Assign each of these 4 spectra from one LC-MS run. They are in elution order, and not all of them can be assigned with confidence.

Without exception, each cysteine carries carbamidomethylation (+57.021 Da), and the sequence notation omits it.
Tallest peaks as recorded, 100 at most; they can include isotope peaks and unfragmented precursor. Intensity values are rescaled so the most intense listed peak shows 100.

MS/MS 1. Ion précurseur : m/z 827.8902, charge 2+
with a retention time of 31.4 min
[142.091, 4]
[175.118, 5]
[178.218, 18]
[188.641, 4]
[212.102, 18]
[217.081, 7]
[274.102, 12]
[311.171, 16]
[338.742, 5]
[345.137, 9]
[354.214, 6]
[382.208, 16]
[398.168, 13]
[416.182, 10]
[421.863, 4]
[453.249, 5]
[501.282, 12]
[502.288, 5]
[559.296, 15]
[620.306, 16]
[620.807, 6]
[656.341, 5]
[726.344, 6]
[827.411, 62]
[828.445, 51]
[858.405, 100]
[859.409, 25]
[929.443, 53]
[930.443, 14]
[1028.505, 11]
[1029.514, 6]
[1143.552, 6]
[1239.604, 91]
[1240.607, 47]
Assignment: TDGAAPNVAPSDVGGGGGR
Conf.: 0.99
Matched intensity: 73% | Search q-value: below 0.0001
Fragment assignments: y1 at 175.118, internal-PN at 212.102, b2 at 217.081, b3 at 274.102, internal-PNV at 311.171, b4 at 345.137, internal-APNV at 382.208, b5-H2O at 398.168, b5 at 416.182, y7 at 559.296, y14^2+ at 620.306, y14^2+ 13C at 620.807, b8 at 726.344, y10 at 858.405, y10 13C at 859.409, y11 at 929.443, y11 13C at 930.443, y12 at 1028.505, y12 13C at 1029.514, y14 at 1239.604, y14 13C at 1240.607

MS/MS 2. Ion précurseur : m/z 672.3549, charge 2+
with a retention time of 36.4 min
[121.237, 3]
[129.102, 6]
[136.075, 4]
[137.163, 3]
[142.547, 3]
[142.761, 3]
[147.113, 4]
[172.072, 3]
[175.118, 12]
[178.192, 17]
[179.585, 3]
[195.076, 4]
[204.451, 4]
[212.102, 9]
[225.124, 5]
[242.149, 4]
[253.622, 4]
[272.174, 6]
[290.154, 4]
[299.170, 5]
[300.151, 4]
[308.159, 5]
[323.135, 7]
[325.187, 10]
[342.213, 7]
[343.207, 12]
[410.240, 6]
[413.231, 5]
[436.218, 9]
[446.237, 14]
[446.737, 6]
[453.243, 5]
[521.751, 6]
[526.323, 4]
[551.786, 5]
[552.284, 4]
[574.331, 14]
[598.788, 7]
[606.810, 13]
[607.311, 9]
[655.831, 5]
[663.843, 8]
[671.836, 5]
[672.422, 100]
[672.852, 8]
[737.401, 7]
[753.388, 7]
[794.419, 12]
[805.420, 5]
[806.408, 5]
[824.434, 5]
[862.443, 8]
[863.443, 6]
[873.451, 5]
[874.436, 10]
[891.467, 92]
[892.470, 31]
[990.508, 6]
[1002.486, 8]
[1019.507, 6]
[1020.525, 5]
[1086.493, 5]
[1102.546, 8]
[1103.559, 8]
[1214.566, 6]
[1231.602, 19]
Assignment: GALGPGGPLGHPGEK
Conf.: 0.45
Other contenders: GALGPGPGLGHPGEK, probability 0.45
The peaks leave doubt about the order of one residue pair.
Fragment assignments (best match): y1-H2O at 129.102, y1 at 147.113, internal-GPG at 212.102, b3 at 242.149, b4 at 299.170, internal-LGPG at 325.187, y9^2+ at 446.237, y9^2+ 13C at 446.737, b6 at 453.243, y12^2+ at 551.786, y12^2+ 13C at 552.284, precursor-NH3^2+ at 663.843, y7 at 737.401, y9-H2O at 873.451, y9-NH3 at 874.436, y9 at 891.467, y9 13C at 892.470, y12 at 1102.546, y12 13C at 1103.559

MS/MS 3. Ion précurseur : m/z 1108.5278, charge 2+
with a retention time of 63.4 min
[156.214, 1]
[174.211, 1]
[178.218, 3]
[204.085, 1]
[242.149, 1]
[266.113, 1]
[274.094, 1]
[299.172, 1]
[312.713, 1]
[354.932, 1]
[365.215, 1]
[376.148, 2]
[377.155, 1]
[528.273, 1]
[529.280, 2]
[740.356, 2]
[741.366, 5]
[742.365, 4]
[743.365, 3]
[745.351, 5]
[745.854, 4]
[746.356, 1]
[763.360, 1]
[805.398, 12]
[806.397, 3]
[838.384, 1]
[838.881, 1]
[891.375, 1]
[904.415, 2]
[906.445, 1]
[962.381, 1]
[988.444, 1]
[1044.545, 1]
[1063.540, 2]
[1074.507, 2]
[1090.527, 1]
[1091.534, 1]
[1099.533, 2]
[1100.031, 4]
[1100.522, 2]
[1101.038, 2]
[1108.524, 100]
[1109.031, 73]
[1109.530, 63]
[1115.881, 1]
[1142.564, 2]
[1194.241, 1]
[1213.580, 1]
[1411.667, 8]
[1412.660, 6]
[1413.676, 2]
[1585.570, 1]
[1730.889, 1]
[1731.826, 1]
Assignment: LQGLEADCVRGPDGVCLSGGR
Conf.: 0.90
Matched intensity: 16% | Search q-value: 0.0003
Fragment assignments: b2 at 242.149, b3 at 299.172, y14^2+ at 745.351, y14^2+ 13C at 745.854, y14^2+ 13C2 at 746.356, y8 at 805.398, y8 13C at 806.397, y16^2+ at 838.384, y16^2+ 13C at 838.881, y11 at 1074.507, precursor-H2O^2+ at 1099.533, precursor-NH3^2+ at 1100.031, b10 at 1142.564, y12-NH3 at 1213.580, b13 at 1411.667, b13 13C at 1412.660, b13 13C2 at 1413.676

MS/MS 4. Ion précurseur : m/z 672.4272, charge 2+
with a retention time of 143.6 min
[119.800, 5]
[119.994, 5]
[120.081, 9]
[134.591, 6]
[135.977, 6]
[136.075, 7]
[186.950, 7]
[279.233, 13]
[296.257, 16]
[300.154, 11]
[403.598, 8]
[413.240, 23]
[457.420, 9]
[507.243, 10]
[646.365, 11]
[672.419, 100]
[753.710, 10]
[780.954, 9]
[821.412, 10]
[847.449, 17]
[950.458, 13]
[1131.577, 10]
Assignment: VAELVRFLLRK
Conf.: 0.60
Fragment assignments: Imm-F at 120.081, b3 at 300.154, b4 at 413.240

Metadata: Material from Homo sapiens was analysed. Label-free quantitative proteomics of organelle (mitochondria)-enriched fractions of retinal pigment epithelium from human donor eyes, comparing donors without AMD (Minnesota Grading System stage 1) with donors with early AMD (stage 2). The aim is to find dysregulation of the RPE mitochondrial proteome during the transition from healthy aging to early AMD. Proteins were proteolysed with trypsin. Run on Orbitrap Fusion Lumos.